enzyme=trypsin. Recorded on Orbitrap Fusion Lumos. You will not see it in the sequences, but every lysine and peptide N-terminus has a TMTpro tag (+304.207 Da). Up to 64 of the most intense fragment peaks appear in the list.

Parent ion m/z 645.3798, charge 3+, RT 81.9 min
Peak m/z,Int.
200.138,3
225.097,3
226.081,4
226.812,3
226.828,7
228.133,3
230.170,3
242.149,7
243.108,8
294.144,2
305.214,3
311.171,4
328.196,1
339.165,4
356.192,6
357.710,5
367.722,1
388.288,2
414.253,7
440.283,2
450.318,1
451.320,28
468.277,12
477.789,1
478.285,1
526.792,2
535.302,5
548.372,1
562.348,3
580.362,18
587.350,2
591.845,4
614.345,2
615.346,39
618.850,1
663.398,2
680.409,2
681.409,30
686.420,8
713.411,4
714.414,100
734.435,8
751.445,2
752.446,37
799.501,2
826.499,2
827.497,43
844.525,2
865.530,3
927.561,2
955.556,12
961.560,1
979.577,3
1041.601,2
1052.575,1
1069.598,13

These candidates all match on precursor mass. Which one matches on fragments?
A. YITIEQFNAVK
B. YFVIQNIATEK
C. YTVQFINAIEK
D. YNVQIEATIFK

B
In terms of matched b and y ions, the counts are 3 for A, 12 for B, 3 for C and 2 for D.

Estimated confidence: 99%
Identified fragments:
200.138 int(NI-CO)
228.133 int(NI)
242.149 int(IQ)
243.108 int(QN)
305.214 tag ion
356.192 int(IQN)
367.722 y4-H2O++
440.283 a1
451.320 y1
468.277 b1
562.348 y2-H2O
580.362 y2
587.350 a2
615.346 b2
663.398 y3-H2O
681.409 y3
686.420 a3
714.414 b3
734.435 y4-H2O
752.446 y4
799.501 a4
827.497 b4
865.530 y5
927.561 a5
955.556 b5
961.560 y6-H2O
979.577 y6
1041.601 a6
1052.575 b6-NH3
1069.598 b6